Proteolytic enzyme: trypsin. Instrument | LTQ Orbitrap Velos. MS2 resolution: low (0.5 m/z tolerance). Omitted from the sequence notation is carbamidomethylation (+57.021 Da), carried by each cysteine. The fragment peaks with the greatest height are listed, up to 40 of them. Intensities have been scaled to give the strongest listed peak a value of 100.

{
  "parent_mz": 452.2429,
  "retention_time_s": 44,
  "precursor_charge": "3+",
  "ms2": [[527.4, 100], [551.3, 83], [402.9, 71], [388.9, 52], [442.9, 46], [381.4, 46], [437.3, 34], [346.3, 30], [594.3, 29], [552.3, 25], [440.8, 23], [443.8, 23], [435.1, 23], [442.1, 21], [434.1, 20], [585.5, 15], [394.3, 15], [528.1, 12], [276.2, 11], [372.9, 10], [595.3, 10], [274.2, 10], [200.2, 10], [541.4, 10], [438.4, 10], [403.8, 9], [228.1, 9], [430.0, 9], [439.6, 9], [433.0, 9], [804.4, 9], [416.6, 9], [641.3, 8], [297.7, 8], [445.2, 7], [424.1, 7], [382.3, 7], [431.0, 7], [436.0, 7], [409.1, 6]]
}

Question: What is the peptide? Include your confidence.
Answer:
#1 GQSHLAPINYVR (prob. 0.99)

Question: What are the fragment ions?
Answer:
551.3 y4+
402.9 b8++
381.4 y6++
437.3 y3+
346.3 b7++
594.3 b6+
552.3 y4+ 13C
585.5 y10++
276.2 y4++
595.3 b6+ 13C
274.2 y2+
541.4 b10++
438.4 y3+ 13C
804.4 b8+
297.7 b6++

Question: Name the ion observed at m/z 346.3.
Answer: For m/z 346.3, the assignment is b7++: the first 7 residues (GQSHLAP), charge 2+.

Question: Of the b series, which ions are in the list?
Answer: b6, b7, b8 and b10.

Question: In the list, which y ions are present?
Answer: y2, y3, y4, y6 and y10.